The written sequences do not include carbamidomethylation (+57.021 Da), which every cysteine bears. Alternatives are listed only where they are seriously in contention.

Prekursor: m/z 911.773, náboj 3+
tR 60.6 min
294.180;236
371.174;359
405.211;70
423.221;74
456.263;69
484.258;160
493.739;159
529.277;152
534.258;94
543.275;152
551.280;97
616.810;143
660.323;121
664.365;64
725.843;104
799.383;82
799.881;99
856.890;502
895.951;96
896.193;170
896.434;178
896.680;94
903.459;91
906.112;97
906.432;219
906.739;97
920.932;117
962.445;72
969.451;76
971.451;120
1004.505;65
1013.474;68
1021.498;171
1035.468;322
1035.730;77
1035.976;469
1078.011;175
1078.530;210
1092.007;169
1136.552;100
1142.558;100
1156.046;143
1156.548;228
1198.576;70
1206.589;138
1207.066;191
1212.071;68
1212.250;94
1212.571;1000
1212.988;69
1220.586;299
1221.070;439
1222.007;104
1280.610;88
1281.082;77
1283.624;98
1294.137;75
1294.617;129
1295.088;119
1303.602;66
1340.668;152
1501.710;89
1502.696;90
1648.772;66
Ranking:
- RRAGAEGSSNVFSMFDQTQIQEFK (confidence 99%)
Modified residues: none
Theoretical neutral mass: 2732.2977 Da
Cleavages seen: 13 of 23
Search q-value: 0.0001
Protein's organism: Mus musculus
Peak identities: 294.180 (y2); 405.211 (y3-H2O); 423.221 (y3); 493.739 (b10^2+); 534.258 (y4-NH3); 543.275 (b11^2+); 551.280 (y4); 616.810 (b12^2+); 660.323 (b13^2+); 664.365 (y5); 725.843 (b14^2+); 799.383 (b15^2+); 799.881 (b15^2+ M+1); 856.890 (b16^2+); 906.112 (precursor-NH3^3+); 920.932 (b17^2+); 962.445 (b18-H2O^2+); 969.451 (b10-NH3); 971.451 (b18^2+); 1004.505 (y8-NH3); 1035.468 (b19^2+); 1035.976 (b19^2+ M+1); 1092.007 (b20^2+); 1136.552 (y9); 1156.046 (b21^2+); 1156.548 (b21^2+ M+1); 1212.071 (b22-NH3^2+); 1220.586 (b22^2+); 1280.610 (y23-NH3^2+); 1283.624 (y10); 1501.710 (y12); 1648.772 (y13)

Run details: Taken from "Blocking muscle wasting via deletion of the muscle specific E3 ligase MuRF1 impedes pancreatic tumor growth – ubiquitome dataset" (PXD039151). Sample from Mus musculus. Conditions of this sample: material: tibialis anterior muscle (pooled); extract: diGly (K-ε-GG) ubiquitin remnant peptide enrichment. The peptides result from digestion with trypsin. Setup: Orbitrap Fusion Lumos, HCD.